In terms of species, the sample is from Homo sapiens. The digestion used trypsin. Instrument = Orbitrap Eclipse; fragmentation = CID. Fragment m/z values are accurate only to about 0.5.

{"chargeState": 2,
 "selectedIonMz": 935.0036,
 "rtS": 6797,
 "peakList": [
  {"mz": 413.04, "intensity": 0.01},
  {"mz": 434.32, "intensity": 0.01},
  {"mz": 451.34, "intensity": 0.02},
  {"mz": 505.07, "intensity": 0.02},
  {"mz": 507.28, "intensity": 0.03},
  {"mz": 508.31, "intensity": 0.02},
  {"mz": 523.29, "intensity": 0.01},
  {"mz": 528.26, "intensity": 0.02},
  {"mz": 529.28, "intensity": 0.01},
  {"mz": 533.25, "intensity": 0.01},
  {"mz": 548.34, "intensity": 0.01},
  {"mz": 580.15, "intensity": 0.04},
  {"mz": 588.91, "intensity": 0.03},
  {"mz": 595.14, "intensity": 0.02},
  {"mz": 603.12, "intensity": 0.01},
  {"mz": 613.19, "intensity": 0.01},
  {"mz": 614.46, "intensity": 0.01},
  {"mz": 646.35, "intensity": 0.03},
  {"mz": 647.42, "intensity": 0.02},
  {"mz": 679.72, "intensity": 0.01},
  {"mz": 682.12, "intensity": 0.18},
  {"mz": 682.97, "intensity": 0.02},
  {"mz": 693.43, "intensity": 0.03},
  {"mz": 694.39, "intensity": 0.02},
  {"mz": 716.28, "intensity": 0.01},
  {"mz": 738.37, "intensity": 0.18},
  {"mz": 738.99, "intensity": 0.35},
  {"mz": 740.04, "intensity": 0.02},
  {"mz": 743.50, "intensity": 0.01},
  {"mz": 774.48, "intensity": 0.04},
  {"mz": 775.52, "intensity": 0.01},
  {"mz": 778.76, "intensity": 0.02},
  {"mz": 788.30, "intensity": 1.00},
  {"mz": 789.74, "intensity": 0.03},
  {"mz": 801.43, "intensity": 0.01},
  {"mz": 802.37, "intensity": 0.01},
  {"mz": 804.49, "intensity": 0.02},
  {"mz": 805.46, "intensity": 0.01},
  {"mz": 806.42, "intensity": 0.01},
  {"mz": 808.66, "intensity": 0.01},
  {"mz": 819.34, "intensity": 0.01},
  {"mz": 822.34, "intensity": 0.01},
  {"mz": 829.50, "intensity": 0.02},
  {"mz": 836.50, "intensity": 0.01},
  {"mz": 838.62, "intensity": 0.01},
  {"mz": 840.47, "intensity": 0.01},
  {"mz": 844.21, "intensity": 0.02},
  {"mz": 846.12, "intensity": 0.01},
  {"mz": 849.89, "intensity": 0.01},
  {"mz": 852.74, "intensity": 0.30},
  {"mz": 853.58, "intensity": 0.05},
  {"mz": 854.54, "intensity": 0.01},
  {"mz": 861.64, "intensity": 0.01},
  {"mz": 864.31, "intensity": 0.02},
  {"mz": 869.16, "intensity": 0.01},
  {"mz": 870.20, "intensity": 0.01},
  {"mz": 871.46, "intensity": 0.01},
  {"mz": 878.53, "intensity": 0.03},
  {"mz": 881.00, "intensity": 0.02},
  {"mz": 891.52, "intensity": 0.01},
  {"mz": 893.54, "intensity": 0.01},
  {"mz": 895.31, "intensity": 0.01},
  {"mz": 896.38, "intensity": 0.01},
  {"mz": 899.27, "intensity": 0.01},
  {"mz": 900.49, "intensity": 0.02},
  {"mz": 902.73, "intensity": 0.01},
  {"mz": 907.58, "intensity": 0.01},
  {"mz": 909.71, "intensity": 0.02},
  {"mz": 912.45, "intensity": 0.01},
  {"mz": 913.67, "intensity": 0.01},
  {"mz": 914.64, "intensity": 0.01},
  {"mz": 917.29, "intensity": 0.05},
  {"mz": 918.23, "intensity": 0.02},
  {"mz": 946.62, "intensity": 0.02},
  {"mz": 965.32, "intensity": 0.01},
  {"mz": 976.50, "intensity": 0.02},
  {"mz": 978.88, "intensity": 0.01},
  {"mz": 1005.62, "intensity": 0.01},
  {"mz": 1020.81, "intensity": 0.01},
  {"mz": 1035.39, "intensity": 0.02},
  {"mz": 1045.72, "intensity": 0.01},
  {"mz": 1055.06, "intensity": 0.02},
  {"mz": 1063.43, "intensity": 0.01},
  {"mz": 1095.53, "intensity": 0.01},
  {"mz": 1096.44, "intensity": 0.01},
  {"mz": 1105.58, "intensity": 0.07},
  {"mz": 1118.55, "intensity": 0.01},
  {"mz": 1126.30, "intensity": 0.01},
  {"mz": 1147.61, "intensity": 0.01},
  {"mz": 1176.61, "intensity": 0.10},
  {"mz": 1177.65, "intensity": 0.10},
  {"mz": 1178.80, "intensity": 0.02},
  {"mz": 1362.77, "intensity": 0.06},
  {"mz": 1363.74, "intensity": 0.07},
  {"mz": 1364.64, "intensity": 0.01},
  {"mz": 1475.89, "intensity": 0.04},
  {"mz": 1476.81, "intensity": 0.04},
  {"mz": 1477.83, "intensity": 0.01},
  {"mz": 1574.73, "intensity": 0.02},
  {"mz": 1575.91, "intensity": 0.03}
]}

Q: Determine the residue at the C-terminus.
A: Phenylalanine (F).

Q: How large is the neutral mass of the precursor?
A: Multiplying (m/z − 1.00728) by 2 gives a neutral mass of 1867.993 Da.

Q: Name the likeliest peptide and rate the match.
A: [+304.2071]-EVIQSDSLWLVEF
Reliability: 0.99

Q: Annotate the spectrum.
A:
y4	507.28
b3	646.35
b3 13C	647.42
y5	693.43
y5 13C	694.39
b4	774.48
b4 13C	775.52
b6	976.50
b8	1176.61
b9	1362.77
b10	1475.89
b10 13C	1476.81

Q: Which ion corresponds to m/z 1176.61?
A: The m/z 1176.61 peak is b8, meaning the first 8 residues (EVIQSDSL), charge 1+.